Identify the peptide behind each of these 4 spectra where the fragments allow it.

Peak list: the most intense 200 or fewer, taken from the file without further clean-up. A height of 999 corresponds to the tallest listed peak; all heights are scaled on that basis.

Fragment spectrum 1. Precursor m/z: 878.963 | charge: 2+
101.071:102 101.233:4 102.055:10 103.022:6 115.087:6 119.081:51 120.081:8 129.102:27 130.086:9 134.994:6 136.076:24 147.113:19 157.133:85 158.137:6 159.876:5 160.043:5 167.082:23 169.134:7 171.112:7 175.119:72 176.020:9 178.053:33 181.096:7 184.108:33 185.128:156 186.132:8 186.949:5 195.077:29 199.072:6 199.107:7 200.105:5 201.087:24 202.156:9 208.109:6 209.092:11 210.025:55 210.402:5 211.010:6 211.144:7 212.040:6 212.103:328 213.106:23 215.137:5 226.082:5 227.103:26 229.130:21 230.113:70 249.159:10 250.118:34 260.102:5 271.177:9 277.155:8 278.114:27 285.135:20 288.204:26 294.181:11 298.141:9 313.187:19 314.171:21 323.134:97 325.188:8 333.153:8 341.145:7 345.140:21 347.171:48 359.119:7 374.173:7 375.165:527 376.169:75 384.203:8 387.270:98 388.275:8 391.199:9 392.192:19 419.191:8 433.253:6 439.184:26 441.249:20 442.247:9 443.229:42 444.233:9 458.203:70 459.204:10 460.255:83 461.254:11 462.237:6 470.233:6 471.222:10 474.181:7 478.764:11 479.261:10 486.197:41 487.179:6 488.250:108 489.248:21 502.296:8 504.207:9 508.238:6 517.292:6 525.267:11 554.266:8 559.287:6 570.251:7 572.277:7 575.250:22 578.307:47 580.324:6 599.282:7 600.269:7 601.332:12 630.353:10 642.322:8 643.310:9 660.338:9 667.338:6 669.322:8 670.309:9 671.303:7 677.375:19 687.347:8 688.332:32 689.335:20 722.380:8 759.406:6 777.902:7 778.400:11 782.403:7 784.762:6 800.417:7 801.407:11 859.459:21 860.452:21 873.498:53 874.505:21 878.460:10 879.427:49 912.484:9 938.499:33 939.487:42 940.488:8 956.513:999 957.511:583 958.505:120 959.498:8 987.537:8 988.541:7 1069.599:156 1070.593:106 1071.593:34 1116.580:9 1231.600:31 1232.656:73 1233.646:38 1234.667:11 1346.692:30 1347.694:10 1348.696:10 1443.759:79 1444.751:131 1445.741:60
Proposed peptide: IAQ(deam)PNYIPTQQDVLR
Est. probability: 85%
Runners-up: IAQPN(deam)YIPTQQDVLR (prob. 15%)
These differ only in where the modification sits.
Source protein: Guanine nucleotide-binding protein G(i) subunit alpha-1 (GNAI1, P63096)
Measured neutral mass: 1755.911 Da
Residues the ladder does not order: I1-A2, T9-Q10
Annotation, taking the likeliest candidate: y1 (175.119) | y2 (288.204) | y3 (387.270) | y4 (502.296) | y5 (630.353) | y7 (859.459) | y8 (956.513) | y8^2+ (478.764) | y9 (1069.599) | y10 (1232.656) | y11 (1346.692) | y12 (1443.759) | y12^2+ (722.380) | b2 (185.128) | b3 (314.171) | b5 (525.267) | b6 (688.332) | b7 (801.407) | y2-NH3 (271.177) | y8-H2O (938.499) | y8-NH3 (939.487) | y13-H2O^2+ (777.902) | y13-NH3^2+ (778.400) | b5-NH3 (508.238) | b6-H2O (670.309) | b6-NH3 (671.303) | a2 (157.133) | a6 (660.338) | int. PT-CO (171.112) | int. PT-H2O (181.096) | int. PN-CO (184.108) | int. PT (199.107) | int. AQ(deam) (201.087) | int. IP (211.144) | int. PN (212.103) | int. Q(deam)P (227.103) | int. TQ (230.113) | int. YI-CO (249.159) | int. NY-CO (250.118) | int. YI (277.155) | int. NY (278.114) | int. AQ(deam)P (298.141) | int. Q(deam)PN (341.145) | int. PNY (375.165) | int. NYI (391.199) | int. QQDV (471.222) | int. PNYI (488.250) | int. Q(deam)PNY (504.207) | int. PTQQD (570.251) | int. PTQQDV (669.322) | Q immonium (101.071) | Y immonium (136.076) | a2 M+1 (158.137) | b2 M+1 (186.132) | int. PN M+1 (213.106) | int. PNY M+1 (376.169) | y3 M+1 (388.275) | y8^2+ M+1 (479.261) | b6 M+1 (689.335) | y8-NH3 M+1 (940.488) | y8 M+1 (957.511) | y9 M+1 (1070.593) | y9 M+2 (1071.593) | y11 M+1 (1347.694) | y11 M+2 (1348.696) | y12 M+1 (1444.751)

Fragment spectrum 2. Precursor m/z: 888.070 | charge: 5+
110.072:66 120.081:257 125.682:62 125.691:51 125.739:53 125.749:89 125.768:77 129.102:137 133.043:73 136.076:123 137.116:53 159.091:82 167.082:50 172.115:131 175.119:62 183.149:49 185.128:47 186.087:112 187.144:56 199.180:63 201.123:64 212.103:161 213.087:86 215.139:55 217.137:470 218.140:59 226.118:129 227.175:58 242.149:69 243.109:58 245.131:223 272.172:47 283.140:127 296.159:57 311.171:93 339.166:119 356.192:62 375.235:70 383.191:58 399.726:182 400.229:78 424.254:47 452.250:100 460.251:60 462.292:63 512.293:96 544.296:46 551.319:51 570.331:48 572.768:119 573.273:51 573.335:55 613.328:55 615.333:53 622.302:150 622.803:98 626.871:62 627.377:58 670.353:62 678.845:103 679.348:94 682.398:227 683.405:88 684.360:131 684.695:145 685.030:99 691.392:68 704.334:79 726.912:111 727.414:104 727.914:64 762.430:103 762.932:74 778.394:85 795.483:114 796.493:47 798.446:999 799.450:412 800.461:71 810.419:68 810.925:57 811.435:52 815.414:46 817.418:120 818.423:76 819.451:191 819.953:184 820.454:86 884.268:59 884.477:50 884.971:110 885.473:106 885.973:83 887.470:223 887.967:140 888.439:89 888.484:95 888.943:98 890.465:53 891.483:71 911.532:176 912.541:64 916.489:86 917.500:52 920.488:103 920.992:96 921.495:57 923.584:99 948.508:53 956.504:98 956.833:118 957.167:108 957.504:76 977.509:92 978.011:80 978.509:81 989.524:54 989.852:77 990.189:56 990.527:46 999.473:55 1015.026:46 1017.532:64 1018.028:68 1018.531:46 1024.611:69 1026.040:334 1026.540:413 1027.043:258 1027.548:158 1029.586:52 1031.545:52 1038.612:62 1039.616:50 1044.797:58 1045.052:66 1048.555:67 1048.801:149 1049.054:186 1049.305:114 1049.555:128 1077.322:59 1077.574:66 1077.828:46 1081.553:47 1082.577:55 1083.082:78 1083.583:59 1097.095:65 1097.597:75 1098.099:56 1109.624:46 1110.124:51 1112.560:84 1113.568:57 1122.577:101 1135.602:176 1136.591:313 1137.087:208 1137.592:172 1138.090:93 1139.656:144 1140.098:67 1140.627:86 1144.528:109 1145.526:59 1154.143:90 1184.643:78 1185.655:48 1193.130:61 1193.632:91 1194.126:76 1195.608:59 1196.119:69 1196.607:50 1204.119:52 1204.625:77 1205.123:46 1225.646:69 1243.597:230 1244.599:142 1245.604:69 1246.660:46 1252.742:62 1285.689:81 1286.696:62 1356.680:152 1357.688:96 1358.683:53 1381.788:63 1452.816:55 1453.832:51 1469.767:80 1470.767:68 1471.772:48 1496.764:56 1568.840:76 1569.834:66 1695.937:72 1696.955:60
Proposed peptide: MLAEDELRDAVLLVFANKQDLPNAMNAAEITDKLGLHSLR as its M+1 isotope
Est. probability: 90%
Runners-up: none
Measured neutral mass: 4435.314 Da (M+1 peak)
Residues the ladder does not order: M1-L2, A3-A10, F15-K18, G35-L36, S38-L39
Annotation: y1 (175.119) | y3 (375.235) | y4 (512.293) | y6 (682.398) | y7 (795.483) | y8 (923.584) | y8^2+ (462.292) | y9 (1038.612) | y10 (1139.656) | y10^2+ (570.331) | y11 (1252.742) | y11^2+ (626.871) | y12 (1381.788) | y12^2+ (691.392) | y13 (1452.816) | y13^2+ (726.912) | y14^2+ (762.430) | y15^2+ (819.451) | y16^2+ (884.971) | y17^2+ (920.488) | y18^2+ (977.509) | y19^2+ (1026.040) | y19^3+ (684.360) | y20^2+ (1082.577) | y21^2+ (1140.098) | y22^2+ (1204.119) | y26^3+ (956.504) | y27^3+ (989.524) | b2 (245.131) | b10 (1144.528) | b10^2+ (572.768) | b11 (1243.597) | b11^2+ (622.302) | b12 (1356.680) | b12^2+ (678.845) | b13 (1469.767) | b14 (1568.840) | b20^2+ (1136.591) | b21^2+ (1193.130) | y19-NH3^2+ (1017.532) | y22-NH3^2+ (1195.608) | a2 (217.137) | precursor-H2O^5+ (884.268) | int. LA (185.128) | int. AN (186.087) | int. IT-CO (187.144) | int. LL-CO (199.180) | int. SL (201.123) | int. PN (212.103) | int. IT (215.139) | int. LL (227.175) | int. PNA (283.140) | H immonium (110.072) | F immonium (120.081) | a2 M+1 (218.140) | b10^2+ M+1 (573.273) | b11^2+ M+1 (622.803) | y11^2+ M+1 (627.377) | b12^2+ M+1 (679.348) | y6 M+1 (683.405) | y19^3+ M+1 (684.695) | y19^3+ M+2 (685.030) | y13^2+ M+1 (727.414) | y13^2+ M+2 (727.914) | y14^2+ M+1 (762.932) | y7 M+1 (796.493) | y15^2+ M+1 (819.953) | y15^2+ M+2 (820.454) | y16^2+ M+1 (885.473) | y16^2+ M+2 (885.973) | y17^2+ M+1 (920.992) | y17^2+ M+2 (921.495) | y26^3+ M+1 (956.833) | y26^3+ M+2 (957.167) | y26^3+ M+3 (957.504) | y18^2+ M+1 (978.011) | y18^2+ M+2 (978.509) | y27^3+ M+1 (989.852) | y27^3+ M+2 (990.189) | y27^3+ M+3 (990.527) | y19-NH3^2+ M+1 (1018.028) | y19-NH3^2+ M+2 (1018.531) | y19^2+ M+1 (1026.540) | y19^2+ M+2 (1027.043) | y19^2+ M+3 (1027.548) | y9 M+1 (1039.616) | y20^2+ M+1 (1083.082) | y20^2+ M+2 (1083.583) | b20^2+ M+1 (1137.087) | b20^2+ M+2 (1137.592) | b20^2+ M+3 (1138.090) | b10 M+1 (1145.526) | b21^2+ M+1 (1193.632) | b21^2+ M+2 (1194.126) | y22-NH3^2+ M+1 (1196.119) | y22^2+ M+1 (1204.625) | y22^2+ M+2 (1205.123) | b11 M+1 (1244.599) | b11 M+2 (1245.604) | b12 M+1 (1357.688) | b12 M+2 (1358.683) | b13 M+1 (1470.767) | b13 M+2 (1471.772) | b14 M+1 (1569.834)

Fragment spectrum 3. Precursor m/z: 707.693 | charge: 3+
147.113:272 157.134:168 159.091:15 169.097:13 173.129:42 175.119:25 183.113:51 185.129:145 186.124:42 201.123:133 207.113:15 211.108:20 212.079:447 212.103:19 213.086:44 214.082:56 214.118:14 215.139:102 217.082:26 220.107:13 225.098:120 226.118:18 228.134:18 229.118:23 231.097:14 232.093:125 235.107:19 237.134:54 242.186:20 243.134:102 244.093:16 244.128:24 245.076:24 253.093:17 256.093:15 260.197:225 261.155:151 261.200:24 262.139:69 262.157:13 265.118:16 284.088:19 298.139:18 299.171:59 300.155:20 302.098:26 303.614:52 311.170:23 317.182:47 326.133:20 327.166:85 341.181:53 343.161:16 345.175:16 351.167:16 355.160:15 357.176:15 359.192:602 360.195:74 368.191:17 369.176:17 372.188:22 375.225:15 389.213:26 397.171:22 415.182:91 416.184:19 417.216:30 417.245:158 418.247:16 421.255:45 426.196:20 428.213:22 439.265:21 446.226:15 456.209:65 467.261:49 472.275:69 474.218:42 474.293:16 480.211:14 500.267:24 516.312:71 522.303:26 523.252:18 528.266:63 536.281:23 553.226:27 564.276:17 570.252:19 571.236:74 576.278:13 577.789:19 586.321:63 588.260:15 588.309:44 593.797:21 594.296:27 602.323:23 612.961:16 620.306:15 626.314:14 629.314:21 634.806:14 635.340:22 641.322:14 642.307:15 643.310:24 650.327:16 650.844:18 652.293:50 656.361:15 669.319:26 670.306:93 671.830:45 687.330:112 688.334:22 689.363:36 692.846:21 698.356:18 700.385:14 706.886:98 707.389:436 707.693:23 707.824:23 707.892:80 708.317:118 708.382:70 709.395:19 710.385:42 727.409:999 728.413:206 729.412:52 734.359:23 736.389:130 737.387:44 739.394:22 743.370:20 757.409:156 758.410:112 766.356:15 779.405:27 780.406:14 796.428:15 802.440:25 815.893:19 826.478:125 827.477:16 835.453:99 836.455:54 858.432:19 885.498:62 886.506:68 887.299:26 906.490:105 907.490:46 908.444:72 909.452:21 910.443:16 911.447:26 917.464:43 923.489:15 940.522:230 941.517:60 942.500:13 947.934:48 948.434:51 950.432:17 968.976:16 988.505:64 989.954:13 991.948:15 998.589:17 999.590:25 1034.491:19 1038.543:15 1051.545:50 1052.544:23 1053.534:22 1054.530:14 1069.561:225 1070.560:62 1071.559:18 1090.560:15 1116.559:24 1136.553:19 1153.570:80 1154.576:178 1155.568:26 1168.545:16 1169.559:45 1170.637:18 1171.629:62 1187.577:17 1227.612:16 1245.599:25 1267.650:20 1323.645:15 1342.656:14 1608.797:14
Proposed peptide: AIVHDNKDGTYAVTYIPDK as its M+1 isotope
Est. probability: 90%
Runners-up: none
Source protein: Filamin-B (FLNB, O75369)
Measured neutral mass: 2120.057 Da (M+1 peak)
Residues the ladder does not order: A1-I2, G9-T10
Annotation: y1 (147.113) | y2 (262.139) | y3 (359.192) | y4 (472.275) | y5 (635.340) | y6 (736.389) | y7 (835.453) | y8 (906.490) | y9 (1069.561) | y11 (1227.612) | y12 (1342.656) | y12^2+ (671.830) | y16^3+ (612.961) | b2 (185.129) | b4 (421.255) | b5 (536.281) | b6 (650.327) | b12^2+ (643.310) | b13^2+ (692.846) | b14^2+ (743.370) | y2-H2O (244.128) | y3-H2O (341.181) | y9-H2O (1051.545) | y10-NH3 (1153.570) | b10-NH3 (1034.491) | b14-H2O^2+ (734.359) | b15-H2O^2+ (815.893) | a2 (157.134) | y3 M+1 (360.195) | y6 M+1 (737.387) | y7 M+1 (836.455) | y8 M+1 (907.490) | y9-H2O M+1 (1052.544) | y9 M+1 (1070.560) | y9 M+2 (1071.559) | y10-NH3 M+1 (1154.576)

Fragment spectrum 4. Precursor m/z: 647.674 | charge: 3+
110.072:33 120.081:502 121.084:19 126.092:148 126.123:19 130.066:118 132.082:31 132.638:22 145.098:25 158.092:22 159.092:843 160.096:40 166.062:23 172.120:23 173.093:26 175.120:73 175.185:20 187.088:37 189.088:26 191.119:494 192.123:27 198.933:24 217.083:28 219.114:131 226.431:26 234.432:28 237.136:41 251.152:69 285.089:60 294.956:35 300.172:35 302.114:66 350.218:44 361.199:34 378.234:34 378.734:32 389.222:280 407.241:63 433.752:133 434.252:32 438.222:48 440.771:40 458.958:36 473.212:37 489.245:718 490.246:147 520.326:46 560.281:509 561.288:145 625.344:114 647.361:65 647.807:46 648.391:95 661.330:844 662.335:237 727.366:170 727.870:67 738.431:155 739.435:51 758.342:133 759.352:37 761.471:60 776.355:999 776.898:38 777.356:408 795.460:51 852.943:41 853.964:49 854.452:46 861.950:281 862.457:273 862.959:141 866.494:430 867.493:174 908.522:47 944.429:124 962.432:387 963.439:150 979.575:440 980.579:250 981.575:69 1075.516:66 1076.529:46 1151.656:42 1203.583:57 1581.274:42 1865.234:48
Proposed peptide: AFK(ac)VHLQLWDTAGQER
Est. probability: 80%
Runners-up: (ac)-AFKVHLQLWDTAGQER (prob. 15%)
These differ only in where the modification sits.
Source protein: Ras-related protein Rab-27B (RAB27B, O00194)
Measured neutral mass: 1940.000 Da
Annotation, taking the likeliest candidate: y1 (175.120) | y4 (489.245) | y5 (560.281) | y6 (661.330) | y7 (776.355) | y8 (962.432) | y9 (1075.516) | y10 (1203.583) | y12^2+ (727.366) | y13^2+ (776.898) | y14^2+ (861.950) | b2 (219.114) | b3 (389.222) | b5 (625.344) | b6 (738.431) | b7 (866.494) | b7^2+ (433.752) | b8 (979.575) | y1-NH3 (158.092) | y7-H2O (758.342) | y8-H2O (944.429) | y8-NH3^2+ (473.212) | y14-H2O^2+ (852.943) | a2 (191.119) | int. TA-CO (145.098) | int. TA (173.093) | int. DT-CO (189.088) | int. DT (217.083) | int. VH (237.136) | int. HL (251.152) | int. LW (300.172) | int. WD (302.114) | int. VHL (350.218) | int. K(ac)VH (407.241) | int. K(ac)VHL (520.326) | H immonium (110.072) | F immonium (120.081) | K(ac)-NH3 immonium (126.092) | W immonium (159.092) | F immonium M+1 (121.084) | W immonium M+1 (160.096) | a2 M+1 (192.123) | b7^2+ M+1 (434.252) | y4 M+1 (490.246) | y5 M+1 (561.288) | y6 M+1 (662.335) | y12^2+ M+1 (727.870) | b6 M+1 (739.435) | y7-H2O M+1 (759.352) | y7 M+1 (777.356) | y14^2+ M+1 (862.457) | y14^2+ M+2 (862.959) | b7 M+1 (867.493) | y8 M+1 (963.439) | b8 M+1 (980.579) | b8 M+2 (981.575) | y9 M+1 (1076.529)

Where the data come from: The analysed material came from Homo sapiens. Protein digestion was performed with trypsin. Fragmentation method: HCD.